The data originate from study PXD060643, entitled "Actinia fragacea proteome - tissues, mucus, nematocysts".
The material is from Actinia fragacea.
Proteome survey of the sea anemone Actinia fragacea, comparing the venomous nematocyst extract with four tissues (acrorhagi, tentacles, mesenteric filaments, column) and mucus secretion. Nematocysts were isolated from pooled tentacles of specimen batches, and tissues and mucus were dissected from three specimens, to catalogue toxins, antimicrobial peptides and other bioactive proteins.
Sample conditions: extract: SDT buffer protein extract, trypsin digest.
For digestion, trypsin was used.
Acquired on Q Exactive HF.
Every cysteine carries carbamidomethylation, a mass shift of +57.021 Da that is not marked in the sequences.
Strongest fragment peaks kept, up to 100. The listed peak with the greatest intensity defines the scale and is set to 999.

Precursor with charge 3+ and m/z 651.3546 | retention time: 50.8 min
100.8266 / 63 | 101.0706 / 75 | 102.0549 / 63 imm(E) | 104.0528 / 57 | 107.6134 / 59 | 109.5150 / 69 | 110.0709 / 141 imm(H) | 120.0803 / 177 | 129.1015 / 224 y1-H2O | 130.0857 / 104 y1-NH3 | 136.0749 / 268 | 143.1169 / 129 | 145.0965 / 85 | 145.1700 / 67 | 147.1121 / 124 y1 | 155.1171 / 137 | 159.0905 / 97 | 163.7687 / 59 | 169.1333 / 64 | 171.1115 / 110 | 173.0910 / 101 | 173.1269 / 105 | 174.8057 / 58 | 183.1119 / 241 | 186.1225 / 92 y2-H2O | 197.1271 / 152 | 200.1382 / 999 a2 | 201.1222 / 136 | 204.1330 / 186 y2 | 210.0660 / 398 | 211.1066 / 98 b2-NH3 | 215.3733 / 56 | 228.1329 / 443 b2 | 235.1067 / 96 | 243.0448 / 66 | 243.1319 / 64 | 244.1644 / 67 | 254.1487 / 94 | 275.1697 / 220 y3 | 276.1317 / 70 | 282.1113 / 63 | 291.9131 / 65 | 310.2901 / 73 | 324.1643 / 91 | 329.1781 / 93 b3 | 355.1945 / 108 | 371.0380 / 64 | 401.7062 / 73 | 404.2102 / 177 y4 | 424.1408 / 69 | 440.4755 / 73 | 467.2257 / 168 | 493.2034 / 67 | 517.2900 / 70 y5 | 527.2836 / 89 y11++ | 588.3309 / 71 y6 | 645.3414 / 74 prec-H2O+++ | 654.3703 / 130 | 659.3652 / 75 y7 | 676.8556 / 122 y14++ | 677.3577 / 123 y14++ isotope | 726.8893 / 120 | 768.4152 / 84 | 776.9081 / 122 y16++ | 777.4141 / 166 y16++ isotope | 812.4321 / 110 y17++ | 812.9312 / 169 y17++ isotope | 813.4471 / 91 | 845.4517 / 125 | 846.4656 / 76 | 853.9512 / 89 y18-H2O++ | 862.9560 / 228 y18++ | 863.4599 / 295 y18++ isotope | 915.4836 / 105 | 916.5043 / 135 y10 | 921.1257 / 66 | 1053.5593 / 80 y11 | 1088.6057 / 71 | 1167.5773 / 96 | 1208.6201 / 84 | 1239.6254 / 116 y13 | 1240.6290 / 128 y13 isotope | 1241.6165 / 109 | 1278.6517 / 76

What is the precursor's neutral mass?
1951.042 Da, obtained as 3 × (m/z − 1.00728).

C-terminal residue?
That is lysine (K).

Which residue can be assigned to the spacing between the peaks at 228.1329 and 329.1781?
The spacing of 101.0452 matches threonine (T), whose residue mass is 101.0477.

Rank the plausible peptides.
{"NLTATVLGEHASVAALEAGK": "99%"}